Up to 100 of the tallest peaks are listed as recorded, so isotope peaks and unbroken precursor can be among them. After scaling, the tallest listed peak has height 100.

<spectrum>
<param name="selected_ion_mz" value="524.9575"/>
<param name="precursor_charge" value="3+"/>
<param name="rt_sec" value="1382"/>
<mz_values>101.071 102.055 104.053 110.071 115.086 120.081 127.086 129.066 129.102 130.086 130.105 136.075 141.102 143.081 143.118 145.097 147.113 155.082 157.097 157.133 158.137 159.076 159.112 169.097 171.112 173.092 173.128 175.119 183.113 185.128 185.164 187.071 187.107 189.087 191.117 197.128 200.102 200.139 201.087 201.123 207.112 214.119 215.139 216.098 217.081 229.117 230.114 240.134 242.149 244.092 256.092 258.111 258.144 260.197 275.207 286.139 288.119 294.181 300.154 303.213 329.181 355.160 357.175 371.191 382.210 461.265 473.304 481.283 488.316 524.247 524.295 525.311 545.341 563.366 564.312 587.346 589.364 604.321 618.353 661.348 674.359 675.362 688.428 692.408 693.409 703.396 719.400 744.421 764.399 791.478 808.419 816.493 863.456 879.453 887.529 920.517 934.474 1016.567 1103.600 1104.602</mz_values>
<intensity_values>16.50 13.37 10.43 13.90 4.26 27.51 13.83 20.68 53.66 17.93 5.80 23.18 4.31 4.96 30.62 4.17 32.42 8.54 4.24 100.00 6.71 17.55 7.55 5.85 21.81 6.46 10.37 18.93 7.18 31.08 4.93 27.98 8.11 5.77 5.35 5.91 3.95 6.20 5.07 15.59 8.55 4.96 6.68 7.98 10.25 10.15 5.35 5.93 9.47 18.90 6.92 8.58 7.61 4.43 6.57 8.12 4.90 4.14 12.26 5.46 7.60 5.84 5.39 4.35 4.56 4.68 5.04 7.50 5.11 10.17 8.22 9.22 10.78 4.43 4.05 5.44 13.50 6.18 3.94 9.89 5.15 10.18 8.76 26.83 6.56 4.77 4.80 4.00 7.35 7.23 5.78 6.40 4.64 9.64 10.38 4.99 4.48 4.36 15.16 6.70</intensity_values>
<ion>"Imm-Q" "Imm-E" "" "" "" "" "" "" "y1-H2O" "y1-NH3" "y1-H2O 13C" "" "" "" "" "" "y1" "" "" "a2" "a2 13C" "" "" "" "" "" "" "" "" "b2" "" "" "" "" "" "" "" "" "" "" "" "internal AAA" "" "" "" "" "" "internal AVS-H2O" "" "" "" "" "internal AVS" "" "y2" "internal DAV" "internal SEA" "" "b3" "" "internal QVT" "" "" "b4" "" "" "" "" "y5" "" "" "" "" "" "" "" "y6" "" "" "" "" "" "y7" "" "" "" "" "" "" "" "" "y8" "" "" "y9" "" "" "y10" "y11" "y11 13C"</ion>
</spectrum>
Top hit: AIDAVSEAQVTAAAKK
Assignment confidence: firm, 99%
Next best: -
Modified residues: none
Elemental formula: C67H117N19O24
Backbone bonds with an ion: 12 of 15
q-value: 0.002
Protein match: Mitochondrial-processing peptidase subunit alpha (PCOR1329_LOCUS22030, A0ABN9RM74)
Protein positions: 285-300
Observed mass: 1571.851 Da

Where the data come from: The sample was taken from Prorocentrum donghaiense. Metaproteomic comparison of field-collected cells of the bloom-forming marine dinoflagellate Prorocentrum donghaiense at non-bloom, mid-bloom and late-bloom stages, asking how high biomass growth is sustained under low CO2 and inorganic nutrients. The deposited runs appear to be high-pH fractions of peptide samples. Experimental condition: material: cells (field phytoplankton); setting: coastal sea, dinoflagellate bloom area; extract: tryptic peptides, high-pH reversed-phase fraction. Digestion enzyme: trypsin. Precursors were fragmented using HCD; instrument: Q Exactive HF.